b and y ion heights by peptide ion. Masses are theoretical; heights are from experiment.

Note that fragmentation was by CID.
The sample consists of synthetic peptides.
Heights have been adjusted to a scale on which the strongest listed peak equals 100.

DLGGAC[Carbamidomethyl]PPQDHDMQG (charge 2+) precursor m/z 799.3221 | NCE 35
343.161	3	b4
414.198	10	b5
415.659	5	y7^2
512.711	2	y9^2
574.229	42	b6
574.743	11	b11^2
587.224	3	y5
592.727	7	y10^2
628.245	2	y11^2
656.756	8	y12^2
671.282	2	b7
685.267	43	y13^2
697.777	5	b13^2
702.251	5	y6
741.809	5	y14^2
761.806	69	b14^2
768.334	3	b8
896.393	3	b9
927.362	5	y8
1011.420	2	b10
1024.415	100	y9
1184.446	19	y10
1255.483	2	y11
1263.506	2	b12
1312.505	1	y12
1369.526	1	y13
1394.546	11	b13

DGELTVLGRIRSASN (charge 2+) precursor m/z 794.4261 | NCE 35
534.263	2	y5
587.339	2	y11^2
605.849	6	b11^2
643.881	13	y12^2
647.347	4	y6
649.365	2	b12^2
728.383	100	b7
736.913	69	y14^2
941.505	4	b9

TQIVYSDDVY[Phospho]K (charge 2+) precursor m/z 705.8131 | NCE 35
230.114	36	b2
343.198	38	b3
390.142	12	y2
403.652	1	y6^2
442.266	29	b4
485.184	1	y7^2
489.211	4	y3
534.718	2	y8^2
591.260	7	y9^2
604.238	9	y4
605.329	20	b5
655.289	4	y10^2
692.361	6	b6
719.265	9	y5
806.297	41	y6
807.388	20	b7
922.415	4	b8
969.360	100	y7
1021.484	8	b9
1068.429	71	y8
1181.513	62	y9
1264.513	5	b10

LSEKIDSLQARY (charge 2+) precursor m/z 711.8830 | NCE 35
330.166	3	b3
338.182	5	y2
409.219	10	y3
426.714	2	y7^2
443.748	2	b8^2
458.261	11	b4
537.278	19	y4
543.295	3	b10^2
547.304	23	y9^2
571.345	28	b5
611.825	13	y10^2
621.346	43	b11^2
650.362	12	y5
655.341	19	y11^2
686.372	24	b6
737.394	51	y6
773.404	3	b7
852.421	100	y7
886.488	5	b8
965.505	72	y8
1014.547	4	b9
1085.584	2	b10
1093.600	8	y9
1222.643	3	y10
1241.685	1	b11

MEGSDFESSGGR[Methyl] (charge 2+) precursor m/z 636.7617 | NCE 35
189.135	2	y1
246.156	5	y2
261.090	19	b2
303.178	10	y3
318.112	6	b3
377.180	4	y7^2
390.210	13	y4
405.144	8	b4
477.242	55	y5
478.209	6	y9^2
506.720	19	y10^2
520.171	27	b5
571.241	19	y11^2
606.284	62	y6
667.239	10	b6
753.353	45	y7
796.282	12	b7
868.380	30	y8
883.314	12	b8
955.412	15	y9
970.346	5	b9
1012.433	100	y10
1027.367	4	b10
1084.389	5	b11
1141.476	5	y11

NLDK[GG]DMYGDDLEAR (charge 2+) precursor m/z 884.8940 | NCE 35
343.161	2	b3
375.199	8	y3
488.283	18	y4
526.229	2	b8^2
583.743	2	b9^2
585.299	10	b4
592.748	2	y10^2
603.310	23	y5
697.798	3	b11^2
700.326	13	b5
713.817	34	y11^2
718.337	16	y6
762.320	7	b12^2
771.330	61	y12^2
775.358	100	y7
827.872	58	y13^2
831.367	23	b6
938.421	61	y8
994.430	40	b7
1051.451	6	b8
1069.462	43	y9
1166.478	8	b9
1184.489	53	y10
1281.505	8	b10
1394.589	8	b11
1426.627	10	y11
1523.632	10	b12
1541.654	7	y12
1594.669	7	b13

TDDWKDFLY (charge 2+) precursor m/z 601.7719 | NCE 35
182.081	21	y1
217.082	9	b2
295.165	8	y2
332.109	8	b3
442.234	2	y3
454.693	2	b7^2
493.735	3	y7^2
511.235	21	b8^2
518.188	10	b4
557.261	3	y4
646.283	3	b5
685.356	13	y5
761.310	3	b6
871.435	10	y6
908.378	17	b7
986.462	29	y7
1021.463	100	b8
1101.489	1	y8

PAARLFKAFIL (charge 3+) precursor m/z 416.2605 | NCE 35
132.102	9	y1
169.097	5	b2
245.186	100	y2
328.698	2	b6^2
369.731	5	y6^2
392.254	2	y3
428.264	5	b8^2
501.798	21	b9^2
509.319	5	b5
539.842	42	y9^2
558.340	93	b10^2
575.361	35	y10^2
656.388	14	b6

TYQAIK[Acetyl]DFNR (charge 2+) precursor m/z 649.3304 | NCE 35
265.118	11	b2
289.162	13	y2
361.185	2	y5^2
393.177	16	b3
417.727	4	y6^2
436.230	15	y3
464.214	29	b4
517.275	78	y8^2
551.257	64	y4
577.298	40	b5
598.807	4	y9^2
721.363	100	y5
747.404	32	b6
834.447	43	y6
862.430	10	b7
905.484	61	y7
1009.499	14	b8
1033.542	28	y8
1123.542	8	b9

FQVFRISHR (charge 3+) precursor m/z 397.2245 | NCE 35
175.119	1	y1
276.134	14	b2
375.203	2	b3
408.235	14	y6^2
457.770	100	y7^2
521.799	10	y8^2
522.271	8	b4